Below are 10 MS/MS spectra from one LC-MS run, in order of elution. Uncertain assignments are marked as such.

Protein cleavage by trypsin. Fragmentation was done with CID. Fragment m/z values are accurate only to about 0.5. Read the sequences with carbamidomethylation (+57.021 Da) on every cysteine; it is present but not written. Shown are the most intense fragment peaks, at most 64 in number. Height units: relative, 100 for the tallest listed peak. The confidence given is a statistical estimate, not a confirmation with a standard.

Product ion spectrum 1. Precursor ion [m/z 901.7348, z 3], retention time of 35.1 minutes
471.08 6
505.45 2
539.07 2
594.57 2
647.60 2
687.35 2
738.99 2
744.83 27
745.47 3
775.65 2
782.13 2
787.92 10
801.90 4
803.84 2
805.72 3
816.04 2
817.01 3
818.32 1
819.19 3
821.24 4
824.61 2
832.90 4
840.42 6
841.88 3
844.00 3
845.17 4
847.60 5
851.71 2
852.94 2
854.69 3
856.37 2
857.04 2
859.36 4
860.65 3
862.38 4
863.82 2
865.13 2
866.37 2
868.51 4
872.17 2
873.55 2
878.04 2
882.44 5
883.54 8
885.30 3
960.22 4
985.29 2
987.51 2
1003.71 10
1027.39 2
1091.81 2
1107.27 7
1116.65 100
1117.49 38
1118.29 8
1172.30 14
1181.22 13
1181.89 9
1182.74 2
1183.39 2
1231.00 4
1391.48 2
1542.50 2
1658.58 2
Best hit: ELVEPESPTEEQEQGKENESEER via the M+1 peak (confidence 0.90)
Peak assignments:
m/z 960.22: y16^2+
m/z 1003.71: y17^2+
m/z 1116.65: y19^2+
m/z 744.83: y19^3+
m/z 1181.22: y20^2+
m/z 471.08: b4
m/z 841.88: b15^2+
m/z 1172.30: y20-H2O^2+
m/z 832.90: b15-H2O^2+
m/z 787.92: y20^3+ or y13-NH3^2+

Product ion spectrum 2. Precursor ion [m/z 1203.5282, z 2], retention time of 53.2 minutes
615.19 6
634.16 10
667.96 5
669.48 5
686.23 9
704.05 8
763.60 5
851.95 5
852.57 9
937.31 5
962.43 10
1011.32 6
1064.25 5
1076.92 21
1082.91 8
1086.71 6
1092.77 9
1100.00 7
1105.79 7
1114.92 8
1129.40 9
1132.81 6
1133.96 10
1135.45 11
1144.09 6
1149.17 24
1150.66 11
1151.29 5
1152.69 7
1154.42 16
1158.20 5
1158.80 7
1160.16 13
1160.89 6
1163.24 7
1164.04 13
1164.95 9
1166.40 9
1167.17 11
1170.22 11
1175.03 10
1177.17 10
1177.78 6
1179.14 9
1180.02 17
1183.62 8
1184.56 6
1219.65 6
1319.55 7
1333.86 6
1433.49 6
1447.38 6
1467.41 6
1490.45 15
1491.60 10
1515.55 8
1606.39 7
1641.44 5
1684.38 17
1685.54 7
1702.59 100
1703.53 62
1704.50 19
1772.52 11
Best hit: SEEASSLPN(+0.98)GDVAGEAEGAAEGTEK (confidence 0.50) or another sequence or form (confidence 0.50)
Peak assignments:
m/z 634.16: y6
m/z 962.43: y10
m/z 1433.49: y15
m/z 1490.45: y16
m/z 1702.59: y18
m/z 851.95: y18^2+
m/z 1160.16: y24^2+
m/z 704.05: b7
m/z 1515.55: b16
m/z 1772.52: b19
m/z 686.23: b7-H2O
m/z 1170.22: b12-NH3
m/z 1491.60: y16 isotope
m/z 1703.53: y18 isotope

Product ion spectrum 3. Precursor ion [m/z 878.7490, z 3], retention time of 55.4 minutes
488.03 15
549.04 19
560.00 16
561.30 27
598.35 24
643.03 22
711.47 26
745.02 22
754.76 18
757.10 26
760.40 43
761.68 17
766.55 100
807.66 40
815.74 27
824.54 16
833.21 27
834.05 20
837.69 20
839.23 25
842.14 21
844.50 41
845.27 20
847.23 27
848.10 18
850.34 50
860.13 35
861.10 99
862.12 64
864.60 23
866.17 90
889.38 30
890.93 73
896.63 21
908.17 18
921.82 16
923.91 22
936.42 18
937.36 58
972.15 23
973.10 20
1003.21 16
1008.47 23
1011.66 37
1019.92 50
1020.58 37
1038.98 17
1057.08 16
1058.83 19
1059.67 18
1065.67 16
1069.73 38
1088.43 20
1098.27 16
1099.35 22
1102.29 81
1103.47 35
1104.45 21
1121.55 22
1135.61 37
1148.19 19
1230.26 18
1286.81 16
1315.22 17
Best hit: VLEAEASSSEVPETDAEEAETLQAK via the M+1 peak (confidence 0.90)
Peak assignments:
m/z 760.40: y7
m/z 889.38: y8
m/z 766.55: y14^2+
m/z 815.74: y15^2+
m/z 923.91: y17^2+
m/z 1003.21: b10
m/z 937.36: b18^2+
m/z 1135.61: b22-H2O^2+

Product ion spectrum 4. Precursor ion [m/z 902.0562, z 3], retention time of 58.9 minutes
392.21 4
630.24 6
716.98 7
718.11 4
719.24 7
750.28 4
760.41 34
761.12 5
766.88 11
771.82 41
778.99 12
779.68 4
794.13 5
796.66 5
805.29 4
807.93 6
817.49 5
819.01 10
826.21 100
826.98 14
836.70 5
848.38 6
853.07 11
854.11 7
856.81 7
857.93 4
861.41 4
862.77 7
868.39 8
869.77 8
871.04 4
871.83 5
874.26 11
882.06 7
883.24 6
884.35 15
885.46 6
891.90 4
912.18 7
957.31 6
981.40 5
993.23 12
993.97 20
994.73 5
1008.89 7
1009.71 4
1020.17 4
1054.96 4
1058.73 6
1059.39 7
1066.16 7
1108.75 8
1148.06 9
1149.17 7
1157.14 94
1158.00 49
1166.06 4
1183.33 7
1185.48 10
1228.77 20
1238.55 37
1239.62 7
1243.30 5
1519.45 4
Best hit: VEYPVMYSTDPEN(+0.98)GHM(+15.99)FNCIQR (confidence 0.60) or VEYPVMYSTDPENGHM(+15.99)FN(+0.98)CIQR (confidence 0.20) or VEYPVMYSTDPENGHM(+15.99)FNCIQ(+0.98)R (confidence 0.05) or another sequence or form (confidence 0.15)
Same sequence; the site is what is uncertain.
Peak assignments, taking the likeliest candidate:
m/z 760.41: y12^2+
m/z 868.39: y14^2+
m/z 993.23: y16^2+
m/z 1108.75: y18^2+
m/z 1157.14: y19^2+
m/z 771.82: y19^3+
m/z 1238.55: y20^2+
m/z 826.21: y20^3+
m/z 392.21: b3
m/z 719.24: b6
m/z 1185.48: b10
m/z 1148.06: y19-H2O^2+

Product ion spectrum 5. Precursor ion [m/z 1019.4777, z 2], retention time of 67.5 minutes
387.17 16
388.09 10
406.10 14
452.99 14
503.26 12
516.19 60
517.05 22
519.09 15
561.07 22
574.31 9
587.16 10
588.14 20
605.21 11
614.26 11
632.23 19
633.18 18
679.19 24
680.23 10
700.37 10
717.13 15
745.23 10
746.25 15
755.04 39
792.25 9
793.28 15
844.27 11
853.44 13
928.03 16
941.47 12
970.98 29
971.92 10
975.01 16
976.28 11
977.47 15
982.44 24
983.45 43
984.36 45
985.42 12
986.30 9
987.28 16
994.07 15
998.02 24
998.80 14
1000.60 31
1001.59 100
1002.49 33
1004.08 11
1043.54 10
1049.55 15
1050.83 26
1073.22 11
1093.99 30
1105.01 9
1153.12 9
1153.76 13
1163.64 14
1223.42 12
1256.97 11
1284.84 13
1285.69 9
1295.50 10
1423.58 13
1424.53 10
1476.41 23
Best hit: unassigned

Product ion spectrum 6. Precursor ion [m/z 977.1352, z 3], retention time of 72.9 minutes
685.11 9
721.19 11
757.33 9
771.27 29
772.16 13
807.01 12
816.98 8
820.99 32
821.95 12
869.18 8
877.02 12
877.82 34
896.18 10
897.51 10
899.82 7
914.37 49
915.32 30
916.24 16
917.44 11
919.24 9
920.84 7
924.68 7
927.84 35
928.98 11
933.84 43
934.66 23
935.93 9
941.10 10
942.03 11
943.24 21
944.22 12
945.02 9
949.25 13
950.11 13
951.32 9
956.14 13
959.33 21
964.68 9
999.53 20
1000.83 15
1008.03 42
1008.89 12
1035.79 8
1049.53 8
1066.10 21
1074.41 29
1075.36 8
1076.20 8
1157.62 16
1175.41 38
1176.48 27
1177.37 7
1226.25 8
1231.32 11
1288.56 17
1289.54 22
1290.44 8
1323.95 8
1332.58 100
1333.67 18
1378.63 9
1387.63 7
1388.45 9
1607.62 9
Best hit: AGHPFMWN(+0.98)EHLGYVLTCPSNLGTGLR via the M+1 peak (confidence 0.90)
Peak assignments:
m/z 914.37: y9
m/z 1074.41: y10
m/z 1175.41: y11
m/z 1288.56: y12
m/z 1387.63: y13
m/z 1607.62: y15
m/z 1332.58: y23^2+
m/z 1378.63: b12
m/z 771.27: b13^2+
m/z 820.99: b14^2+
m/z 877.82: b15^2+
m/z 927.84: b16^2+
m/z 1008.03: b17^2+
m/z 915.32: y9 isotope
m/z 1075.36: y10 isotope
m/z 1176.48: y11 isotope

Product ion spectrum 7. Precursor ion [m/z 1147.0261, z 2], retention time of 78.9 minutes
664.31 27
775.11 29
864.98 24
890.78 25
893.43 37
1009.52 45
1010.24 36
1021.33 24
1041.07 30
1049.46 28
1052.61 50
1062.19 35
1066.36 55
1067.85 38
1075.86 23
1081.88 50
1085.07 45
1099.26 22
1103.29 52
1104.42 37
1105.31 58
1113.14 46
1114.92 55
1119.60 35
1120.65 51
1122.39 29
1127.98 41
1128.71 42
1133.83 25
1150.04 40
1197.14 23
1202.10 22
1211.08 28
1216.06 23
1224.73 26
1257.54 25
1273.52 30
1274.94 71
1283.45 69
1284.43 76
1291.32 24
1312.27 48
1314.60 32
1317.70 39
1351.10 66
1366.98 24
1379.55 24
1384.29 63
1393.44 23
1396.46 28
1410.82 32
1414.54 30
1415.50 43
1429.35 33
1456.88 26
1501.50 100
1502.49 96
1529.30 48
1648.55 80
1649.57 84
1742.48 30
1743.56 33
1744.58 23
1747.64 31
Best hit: AEGSSNVFSMFDQTQIQEFK (confidence 0.90)
Peak assignments:
m/z 664.31: y5
m/z 893.43: y7
m/z 1021.33: y8
m/z 1283.45: y10
m/z 1414.54: y11
m/z 1501.50: y12
m/z 1648.55: y13
m/z 1747.64: y14
m/z 1010.24: b10
m/z 1742.48: b16
m/z 1396.46: y11-H2O
m/z 775.11: b8-NH3
m/z 1502.49: y12 isotope
m/z 1649.57: y13 isotope
m/z 1743.56: b16 isotope

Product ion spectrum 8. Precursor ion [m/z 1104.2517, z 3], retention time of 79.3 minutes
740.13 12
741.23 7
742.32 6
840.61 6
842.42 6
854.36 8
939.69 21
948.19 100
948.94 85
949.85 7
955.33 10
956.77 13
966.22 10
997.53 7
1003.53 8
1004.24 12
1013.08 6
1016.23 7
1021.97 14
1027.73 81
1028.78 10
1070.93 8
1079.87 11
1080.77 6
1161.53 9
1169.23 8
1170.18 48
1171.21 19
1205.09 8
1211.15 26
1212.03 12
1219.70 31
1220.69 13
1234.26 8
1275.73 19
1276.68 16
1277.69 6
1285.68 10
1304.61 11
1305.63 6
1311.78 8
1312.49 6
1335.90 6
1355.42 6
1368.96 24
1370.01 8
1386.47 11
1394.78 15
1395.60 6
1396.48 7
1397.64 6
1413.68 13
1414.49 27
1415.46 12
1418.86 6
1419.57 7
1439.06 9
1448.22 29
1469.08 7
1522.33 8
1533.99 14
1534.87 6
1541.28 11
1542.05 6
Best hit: GNLEQVKEYQDLLTPLLHQTTEGYPVVPK via the M+1 peak (confidence 0.15) or GNLEQVKEYQDLLTPLLHQ(+0.98)TTEGYPVVPK (confidence 0.15) or another sequence or form (confidence 0.70)
The 1 Da shift has two readings: isotope or deamidation.
Peak assignments, taking the likeliest candidate:
m/z 1386.47: b24^2+
m/z 1533.99: b27^2+
m/z 1161.53: b20^2+ or a10
m/z 1304.61: b11 or b23^2+

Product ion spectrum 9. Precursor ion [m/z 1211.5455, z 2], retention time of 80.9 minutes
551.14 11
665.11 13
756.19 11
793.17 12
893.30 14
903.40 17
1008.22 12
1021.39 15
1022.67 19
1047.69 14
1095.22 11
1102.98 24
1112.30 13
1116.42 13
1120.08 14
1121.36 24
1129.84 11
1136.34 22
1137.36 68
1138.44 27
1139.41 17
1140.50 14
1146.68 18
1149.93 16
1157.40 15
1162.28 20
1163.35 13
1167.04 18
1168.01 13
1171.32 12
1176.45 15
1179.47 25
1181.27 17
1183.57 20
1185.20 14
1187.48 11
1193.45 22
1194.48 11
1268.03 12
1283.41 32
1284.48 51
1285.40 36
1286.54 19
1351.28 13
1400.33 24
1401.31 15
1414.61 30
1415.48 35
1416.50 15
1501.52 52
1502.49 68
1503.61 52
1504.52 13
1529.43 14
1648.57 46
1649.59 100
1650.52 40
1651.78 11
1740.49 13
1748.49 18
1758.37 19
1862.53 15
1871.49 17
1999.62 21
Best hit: AGAEGSSN(+0.98)VFSMFDQTQIQEFK (confidence 0.50) or AGAEGSSNVFSMFDQ(+0.98)TQIQEFK (confidence 0.30) or AGAEGSSNVFSMFDQTQ(+0.98)IQEFK (confidence 0.05)
Same sequence; the site is what is uncertain.
Peak assignments, taking the likeliest candidate:
m/z 551.14: y4
m/z 893.30: y7
m/z 1021.39: y8
m/z 1136.34: y9
m/z 1283.41: y10
m/z 1414.61: y11
m/z 1501.52: y12
m/z 1648.57: y13
m/z 1862.53: y15
m/z 1008.22: b11
m/z 1529.43: b15
m/z 1758.37: b17
m/z 1871.49: b18
m/z 1999.62: b19
m/z 756.19: b9-H2O
m/z 903.40: b10-H2O
m/z 1121.36: b12-H2O
m/z 1740.49: b17-H2O

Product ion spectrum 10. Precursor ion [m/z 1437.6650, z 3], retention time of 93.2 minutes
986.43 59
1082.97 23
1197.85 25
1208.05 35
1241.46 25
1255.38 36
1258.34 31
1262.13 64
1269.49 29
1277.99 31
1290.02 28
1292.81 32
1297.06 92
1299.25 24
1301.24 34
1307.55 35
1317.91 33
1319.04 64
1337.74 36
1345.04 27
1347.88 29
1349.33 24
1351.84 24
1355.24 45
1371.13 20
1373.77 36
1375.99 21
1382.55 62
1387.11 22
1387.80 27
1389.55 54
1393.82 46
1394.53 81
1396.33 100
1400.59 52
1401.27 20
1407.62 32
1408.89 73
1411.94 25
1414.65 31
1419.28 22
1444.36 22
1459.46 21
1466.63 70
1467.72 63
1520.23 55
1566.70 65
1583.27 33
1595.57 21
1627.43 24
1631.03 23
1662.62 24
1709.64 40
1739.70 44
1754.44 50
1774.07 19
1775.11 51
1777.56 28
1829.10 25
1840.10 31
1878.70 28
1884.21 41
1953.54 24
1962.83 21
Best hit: no reliable match